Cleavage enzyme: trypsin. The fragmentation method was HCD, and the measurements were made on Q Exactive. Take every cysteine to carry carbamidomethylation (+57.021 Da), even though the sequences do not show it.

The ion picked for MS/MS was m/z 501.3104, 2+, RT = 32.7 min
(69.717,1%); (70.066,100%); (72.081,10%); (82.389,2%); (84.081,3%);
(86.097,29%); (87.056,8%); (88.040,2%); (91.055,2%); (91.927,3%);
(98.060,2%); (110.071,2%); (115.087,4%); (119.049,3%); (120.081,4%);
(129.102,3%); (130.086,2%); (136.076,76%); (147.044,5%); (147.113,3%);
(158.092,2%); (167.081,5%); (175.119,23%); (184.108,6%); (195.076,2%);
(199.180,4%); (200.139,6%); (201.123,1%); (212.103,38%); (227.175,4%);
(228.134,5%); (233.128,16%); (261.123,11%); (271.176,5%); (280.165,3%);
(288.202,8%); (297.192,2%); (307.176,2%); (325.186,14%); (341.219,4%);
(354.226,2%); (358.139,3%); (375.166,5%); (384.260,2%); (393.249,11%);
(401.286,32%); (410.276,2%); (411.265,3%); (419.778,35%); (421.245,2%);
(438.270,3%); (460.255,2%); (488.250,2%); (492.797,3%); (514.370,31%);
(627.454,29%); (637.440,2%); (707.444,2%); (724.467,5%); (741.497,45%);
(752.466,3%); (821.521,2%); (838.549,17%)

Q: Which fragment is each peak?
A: 70.07 [immonium P] | 136.08 [immonium Y] | 741.50 [y6] | 212.10 [int(PN)] | 419.78 [y7^2+] | 401.29 [y3] | 514.37 [y4] | 86.10 [immonium L/I] | 627.45 [y5] | 175.12 [y1] | 838.55 [y7] | 233.13 [a2] | 325.19 [int(PNL)] | 261.12 [b2] | 288.20 [y2] | 87.06 [immonium N] | 184.11 [int(PN-CO)] | 200.14 [int(NL-CO)] | 724.47 [y6-NH3] | 271.18 [y2-NH3] | 375.17 [b3] | 228.13 [int(NL)] | 341.22 [int(NLI)] | 227.18 [int(LI)] | 199.18 [int(LI-CO)] | 411.27 [y7-NH3^2+] | 492.80 [prec-NH3^2+] | 438.27 [int(PNLI)] | 358.14 [b3-NH3] | 384.26 [y3-NH3] | 158.09 [y1-NH3] | 821.52 [y7-NH3] | 460.26 [a4] | 488.25 [b4]

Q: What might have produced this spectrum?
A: YPNLIILR, 99%

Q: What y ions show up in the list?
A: y1, y2, y3, y4, y5, y6 and y7.

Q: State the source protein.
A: Histidinol-phosphate aminotransferase (hisC1, L7VH26, Thermoclostridium stercorarium), residues 213 to 220.

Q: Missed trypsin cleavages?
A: No missed cleavages.

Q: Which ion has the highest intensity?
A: It is immonium P at m/z 70.066: the immonium ion of proline.